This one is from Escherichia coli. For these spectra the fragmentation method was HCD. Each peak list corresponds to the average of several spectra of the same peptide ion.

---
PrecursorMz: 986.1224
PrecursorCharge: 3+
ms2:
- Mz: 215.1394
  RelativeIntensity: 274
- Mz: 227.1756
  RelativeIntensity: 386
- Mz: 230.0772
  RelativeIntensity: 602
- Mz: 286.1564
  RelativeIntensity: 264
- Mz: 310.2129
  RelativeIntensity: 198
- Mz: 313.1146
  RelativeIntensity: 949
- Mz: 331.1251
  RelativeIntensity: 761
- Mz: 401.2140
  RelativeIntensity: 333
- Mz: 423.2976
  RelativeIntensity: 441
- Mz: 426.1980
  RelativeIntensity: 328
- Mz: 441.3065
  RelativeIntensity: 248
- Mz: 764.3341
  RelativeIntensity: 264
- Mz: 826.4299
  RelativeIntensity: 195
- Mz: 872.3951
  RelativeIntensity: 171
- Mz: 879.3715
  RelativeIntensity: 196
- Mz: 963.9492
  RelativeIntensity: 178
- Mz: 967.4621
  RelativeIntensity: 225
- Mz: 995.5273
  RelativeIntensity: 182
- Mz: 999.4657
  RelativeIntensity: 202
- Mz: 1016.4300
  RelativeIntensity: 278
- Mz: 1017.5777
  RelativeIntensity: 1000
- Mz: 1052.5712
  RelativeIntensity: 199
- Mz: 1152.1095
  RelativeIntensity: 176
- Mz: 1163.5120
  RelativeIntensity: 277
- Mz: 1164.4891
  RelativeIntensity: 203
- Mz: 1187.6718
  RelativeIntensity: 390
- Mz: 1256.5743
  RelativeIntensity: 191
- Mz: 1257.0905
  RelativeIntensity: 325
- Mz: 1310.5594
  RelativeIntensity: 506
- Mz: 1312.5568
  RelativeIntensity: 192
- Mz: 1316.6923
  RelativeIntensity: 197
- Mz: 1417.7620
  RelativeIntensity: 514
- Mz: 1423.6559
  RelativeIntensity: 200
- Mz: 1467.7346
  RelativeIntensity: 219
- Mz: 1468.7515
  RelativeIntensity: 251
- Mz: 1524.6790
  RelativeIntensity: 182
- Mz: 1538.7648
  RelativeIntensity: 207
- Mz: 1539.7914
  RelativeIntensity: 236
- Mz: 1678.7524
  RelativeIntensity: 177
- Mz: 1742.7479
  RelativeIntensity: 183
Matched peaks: 401.2140 -> y3+; 764.3341 -> y6+; 879.3715 -> y7+; 1016.4300 -> y8+; 1163.5120 -> y9+; 1310.5594 -> y10+; 1423.6559 -> y11+; 1524.6790 -> y12+; 1742.7479 -> y14+; 963.9492 -> y16++; 999.4657 -> y17++; 1257.0905 -> y22++; 230.0772 -> b2+; 331.1251 -> b3+; 286.1564 -> y2-H2O+; 1678.7524 -> y14-CH4SO+; 967.4621 -> y17-CH4SO++; 313.1146 -> b3-H2O+; 426.1980 -> b4-H2O+; 215.1394 -> int(TI)
Proposed peptide: DNTISEGQ(+0.98)IAALAM(+15.99)TIFFHDMTMPER - high, 99%
Modified residues: deamidation on Q8 and oxidation on M14; Monoisotopic mass: 2955.3453 Da; Share of listed intensity explained: 54%; Order not shown by the fragments: D1-N2, S5-I9, A11-L12, A13-M14, M21-M23, P24-R26